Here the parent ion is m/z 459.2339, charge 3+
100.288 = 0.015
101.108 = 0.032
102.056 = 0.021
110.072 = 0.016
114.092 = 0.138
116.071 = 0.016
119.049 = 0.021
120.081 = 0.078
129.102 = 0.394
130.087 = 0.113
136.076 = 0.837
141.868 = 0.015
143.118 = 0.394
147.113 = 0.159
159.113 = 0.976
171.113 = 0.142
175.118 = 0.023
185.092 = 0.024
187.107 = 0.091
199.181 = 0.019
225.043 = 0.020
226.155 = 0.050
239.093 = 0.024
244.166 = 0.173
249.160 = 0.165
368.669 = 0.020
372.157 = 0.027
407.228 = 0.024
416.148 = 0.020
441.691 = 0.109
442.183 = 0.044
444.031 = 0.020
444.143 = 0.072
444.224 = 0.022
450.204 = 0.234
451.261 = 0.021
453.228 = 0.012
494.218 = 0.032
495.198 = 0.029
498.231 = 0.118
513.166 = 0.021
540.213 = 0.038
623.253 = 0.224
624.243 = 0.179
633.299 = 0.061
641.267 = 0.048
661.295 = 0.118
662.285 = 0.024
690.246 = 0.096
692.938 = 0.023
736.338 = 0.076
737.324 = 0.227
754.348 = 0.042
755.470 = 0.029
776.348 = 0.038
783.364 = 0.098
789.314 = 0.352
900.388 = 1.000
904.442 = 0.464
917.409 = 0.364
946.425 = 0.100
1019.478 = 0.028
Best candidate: SVGLDPERDYPK
Confidence: 99%
PTMs: none
Molecular formula: C60H94N16O21
Monoisotopic mass: 1374.6779 Da
Precursor mass error: +1.4 ppm
Matched intensity: 37%
Bond coverage: 5 of 11
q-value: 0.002
From protein: ABC transporter, solute-binding protein (FUT82_04000, A0A0B7GWG8)
Fragment annotation: 147.11 [y1], 244.17 [y2], 407.23 [y3], 1019.48 [y8], 187.11 [b2], 129.10 [y1-18], 130.09 [y1-17], 226.16 [y2-18], 159.11 [a2], 453.23 [p-18^3], 498.23 [int DPER], 661.30 [int PERDY], 101.11 [imm. K], 102.06 [imm. E], 136.08 [imm. Y]

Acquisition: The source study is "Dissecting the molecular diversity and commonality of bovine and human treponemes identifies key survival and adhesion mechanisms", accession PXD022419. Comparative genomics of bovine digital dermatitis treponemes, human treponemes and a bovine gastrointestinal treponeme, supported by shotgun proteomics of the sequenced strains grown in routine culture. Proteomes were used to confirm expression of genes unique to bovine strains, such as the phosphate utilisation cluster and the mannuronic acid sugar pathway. The sample: material: cell pellet. Protein cleavage by trypsin. Mass spectrometer used: Q Exactive.